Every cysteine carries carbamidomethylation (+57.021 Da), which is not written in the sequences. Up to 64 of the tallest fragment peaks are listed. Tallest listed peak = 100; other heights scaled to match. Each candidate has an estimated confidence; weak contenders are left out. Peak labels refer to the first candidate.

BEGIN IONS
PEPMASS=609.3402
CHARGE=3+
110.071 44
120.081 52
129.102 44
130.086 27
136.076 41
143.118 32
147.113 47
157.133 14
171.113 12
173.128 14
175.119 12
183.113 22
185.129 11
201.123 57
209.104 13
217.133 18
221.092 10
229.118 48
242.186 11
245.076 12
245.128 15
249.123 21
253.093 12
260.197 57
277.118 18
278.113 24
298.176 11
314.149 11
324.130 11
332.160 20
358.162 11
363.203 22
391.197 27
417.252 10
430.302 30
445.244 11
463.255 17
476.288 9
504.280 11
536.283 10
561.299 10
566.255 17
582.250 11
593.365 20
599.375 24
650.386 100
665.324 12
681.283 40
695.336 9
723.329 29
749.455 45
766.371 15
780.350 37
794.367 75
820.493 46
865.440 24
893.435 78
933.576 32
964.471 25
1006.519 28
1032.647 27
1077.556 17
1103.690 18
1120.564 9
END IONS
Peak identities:
y1+	147.113
y2+	260.197
y4+	430.302
y5+	593.365
y6+	650.386
y7+	749.455
y8+	820.493
y9+	933.576
y10+	1032.647
y11+	1103.690
b2+	229.118
b3+	358.162
b6+	723.329
b7+	794.367
b8+	893.435
b9+	1006.519
b10+	1077.556
y1-H2O+	129.102
y1-NH3+	130.086
y2-H2O+	242.186
a2+	201.123
a6+	695.336
a7+	766.371
a8+	865.440
internal AV-CO	143.118
internal LA-CO	157.133
internal AV	171.113
internal LA	185.129
internal HA	209.104
internal GY	221.092
internal DE	245.076
internal DH	253.093
internal GYG	278.113
internal DHA	324.130
internal AVGY	391.197
H immonium	110.071
Y immonium	136.076
Top candidate: IDELDHAVLAVGYGILK
Estimated confidence: 55%
Alternative assignments: VEELDHAVLAVGYGILK - 45%
More than one sequence is compatible with the scan.

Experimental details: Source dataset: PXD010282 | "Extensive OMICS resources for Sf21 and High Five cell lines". The study's record names Spodoptera frugiperda and Trichoplusia ni. Digestion of the proteins employed trypsin. Processing: isotope clusters collapsed and converted to charge 1; other peaks left as measured.